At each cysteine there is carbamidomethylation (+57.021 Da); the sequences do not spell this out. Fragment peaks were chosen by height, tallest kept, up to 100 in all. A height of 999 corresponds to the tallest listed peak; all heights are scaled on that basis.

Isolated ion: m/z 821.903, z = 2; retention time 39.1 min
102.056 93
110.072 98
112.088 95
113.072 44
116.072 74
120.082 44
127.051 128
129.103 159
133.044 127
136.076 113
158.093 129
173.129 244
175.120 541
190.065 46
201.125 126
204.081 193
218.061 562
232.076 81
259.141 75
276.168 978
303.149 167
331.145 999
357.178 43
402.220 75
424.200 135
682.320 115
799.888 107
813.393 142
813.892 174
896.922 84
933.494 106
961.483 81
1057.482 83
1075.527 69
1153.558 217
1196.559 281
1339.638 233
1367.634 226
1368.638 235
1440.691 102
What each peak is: 102.056 (immonium E), 112.088 (immonium R-17), 133.044 (a1), 136.076 (immonium Y), 158.093 (y1-17), 175.120 (y1), 190.065 (a2), 218.061 (b2), 259.141 (y2-17), 276.168 (y2), 303.149 (a3), 331.145 (b3), 682.320 (y5), 813.393 (precursor-17^2+), 813.892 (precursor-17^2+ isotope), 933.494 (a9), 961.483 (b9), 1075.527 (b10), 1196.559 (y10-17), 1339.638 (a12), 1367.634 (b12), 1368.638 (b12 isotope)
Match: CGLVPVLAENYETR plus a sodium ion in place of a proton (+21.982 Da), site not determined [40%]
Observed mass: 1641.791 Da

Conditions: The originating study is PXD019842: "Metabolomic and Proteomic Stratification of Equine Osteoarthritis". The biological material was derived from Equus caballus. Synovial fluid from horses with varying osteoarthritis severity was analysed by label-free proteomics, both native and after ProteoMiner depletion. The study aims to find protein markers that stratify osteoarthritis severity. Experimental condition: material: synovial fluid; extract: native (no depletion). Proteins were cut into peptides with trypsin. The data come from Q Exactive.